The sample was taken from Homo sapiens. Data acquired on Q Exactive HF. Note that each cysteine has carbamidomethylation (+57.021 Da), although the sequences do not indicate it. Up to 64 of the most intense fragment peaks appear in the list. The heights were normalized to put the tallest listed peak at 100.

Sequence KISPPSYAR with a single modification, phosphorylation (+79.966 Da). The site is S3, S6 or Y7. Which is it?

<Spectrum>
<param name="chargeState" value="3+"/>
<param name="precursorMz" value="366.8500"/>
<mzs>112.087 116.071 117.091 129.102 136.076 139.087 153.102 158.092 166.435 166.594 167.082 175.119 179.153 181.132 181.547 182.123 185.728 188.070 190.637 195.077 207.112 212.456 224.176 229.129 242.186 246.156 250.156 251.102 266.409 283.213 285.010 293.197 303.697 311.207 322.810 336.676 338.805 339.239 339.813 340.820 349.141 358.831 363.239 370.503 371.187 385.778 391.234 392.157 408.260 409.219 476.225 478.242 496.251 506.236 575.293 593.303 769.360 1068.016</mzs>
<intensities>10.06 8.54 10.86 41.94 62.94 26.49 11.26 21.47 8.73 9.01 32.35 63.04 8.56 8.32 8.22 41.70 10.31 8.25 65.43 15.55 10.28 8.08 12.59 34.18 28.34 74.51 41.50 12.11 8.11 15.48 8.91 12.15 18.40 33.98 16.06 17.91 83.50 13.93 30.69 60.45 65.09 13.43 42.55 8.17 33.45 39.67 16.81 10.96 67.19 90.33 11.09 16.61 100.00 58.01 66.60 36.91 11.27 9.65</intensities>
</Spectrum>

Modified at S3: KIS[+79.9663]PPSYAR. Compatible with y_4 at 496.251, b_4 at 506.236 and y_5 at 593.303: S3. Not compatible: S6. Modification at S3 explains y_3 at 409.219, y_4 at 496.251 and b_4 at 506.236; modification at Y7 does not.

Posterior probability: 99%
Peak identities: 175.119 [y_1]; 246.156 [y_2]; 409.219 [y_3]; 496.251 [y_4]; 593.303 [y_5]; 242.186 [b_2]; 506.236 [b_4]; 158.092 [y_1-NH3]; 229.129 [y_2-NH3]; 478.242 [y_4-H2O]; 575.293 [y_5-H2O]; 336.676 [y_6-H2O²⁺]; 224.176 [b_2-H2O]; 311.207 [b_3-H3PO4]; 392.157 [b_3-NH3]; 408.260 [b_4-H3PO4]; 251.102 [internal SY]; 112.087 [imm(R-NH3)]; 136.076 [imm(Y)]